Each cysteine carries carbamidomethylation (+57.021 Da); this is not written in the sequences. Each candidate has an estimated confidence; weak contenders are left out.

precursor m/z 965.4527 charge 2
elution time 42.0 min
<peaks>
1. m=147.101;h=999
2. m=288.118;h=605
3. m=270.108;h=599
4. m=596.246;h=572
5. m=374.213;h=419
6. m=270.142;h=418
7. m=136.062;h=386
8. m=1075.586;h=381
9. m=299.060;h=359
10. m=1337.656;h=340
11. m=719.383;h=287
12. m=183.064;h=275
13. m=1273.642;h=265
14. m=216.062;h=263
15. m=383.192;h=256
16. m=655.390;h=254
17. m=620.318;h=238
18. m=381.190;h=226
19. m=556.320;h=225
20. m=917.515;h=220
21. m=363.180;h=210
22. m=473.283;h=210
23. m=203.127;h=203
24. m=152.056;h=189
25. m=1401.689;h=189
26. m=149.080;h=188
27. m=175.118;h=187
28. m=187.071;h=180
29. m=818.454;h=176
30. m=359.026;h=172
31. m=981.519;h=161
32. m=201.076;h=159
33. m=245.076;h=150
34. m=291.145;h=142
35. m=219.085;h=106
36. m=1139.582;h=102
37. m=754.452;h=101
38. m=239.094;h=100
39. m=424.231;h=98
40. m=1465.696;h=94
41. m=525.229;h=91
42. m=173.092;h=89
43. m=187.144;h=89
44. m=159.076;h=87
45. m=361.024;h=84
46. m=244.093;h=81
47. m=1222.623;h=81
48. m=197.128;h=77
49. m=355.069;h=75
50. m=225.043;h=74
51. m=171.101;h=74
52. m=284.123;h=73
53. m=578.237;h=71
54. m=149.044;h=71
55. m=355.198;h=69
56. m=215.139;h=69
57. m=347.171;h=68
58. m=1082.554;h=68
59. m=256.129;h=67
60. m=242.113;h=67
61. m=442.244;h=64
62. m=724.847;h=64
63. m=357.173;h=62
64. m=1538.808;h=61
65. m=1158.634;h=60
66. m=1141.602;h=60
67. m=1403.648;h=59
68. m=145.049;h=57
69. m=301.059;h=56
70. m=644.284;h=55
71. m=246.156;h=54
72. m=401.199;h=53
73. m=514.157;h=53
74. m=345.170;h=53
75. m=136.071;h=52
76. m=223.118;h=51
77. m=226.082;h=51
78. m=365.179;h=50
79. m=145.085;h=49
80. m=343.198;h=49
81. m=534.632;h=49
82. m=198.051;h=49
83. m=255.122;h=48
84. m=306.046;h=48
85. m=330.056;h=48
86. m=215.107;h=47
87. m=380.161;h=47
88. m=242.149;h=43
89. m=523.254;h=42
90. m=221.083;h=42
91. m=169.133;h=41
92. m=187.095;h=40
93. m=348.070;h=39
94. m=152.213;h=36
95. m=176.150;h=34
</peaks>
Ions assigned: 159.08 (a2); 175.12 (y1); 187.07 (b2); 246.16 (y2); 270.11 (b3-H2O); 288.12 (b3); 343.20 (int. TLQ); 357.17 (int. LQD); 374.21 (y4); 383.19 (b4-H2O); 401.20 (b4); 473.28 (y5); 556.32 (y6-CH4SO); 620.32 (y6); 644.28 (b6); 655.39 (y7-CH4SO); 719.38 (y7); 754.45 (y8-CH4SO); 818.45 (y8); 917.52 (y9-CH4SO); 981.52 (y9); 1075.59 (y11-CH4SO); 1082.55 (y10); 1139.58 (y11); 1222.62 (y12-CH4SO); 1337.66 (y13-CH4SO); 1465.70 (y14-CH4SO)
Matches: {"DATLQDM[+15.9949]GTYVVM[+15.9949]VGAAR": 0.99}
Precursor error: -3.3 ppm
Bonds covered: 14 of 17

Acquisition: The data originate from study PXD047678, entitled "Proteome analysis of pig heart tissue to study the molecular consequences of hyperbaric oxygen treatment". Biological source: Sus scrofa domesticus. Experimental condition: material: heart tissue (left ventricle); treatment: control (normobaric ventilation); extract: Triton X-100 soluble supernatant. Proteins were subjected to digestion with trypsin. Acquired on Q Exactive with HCD.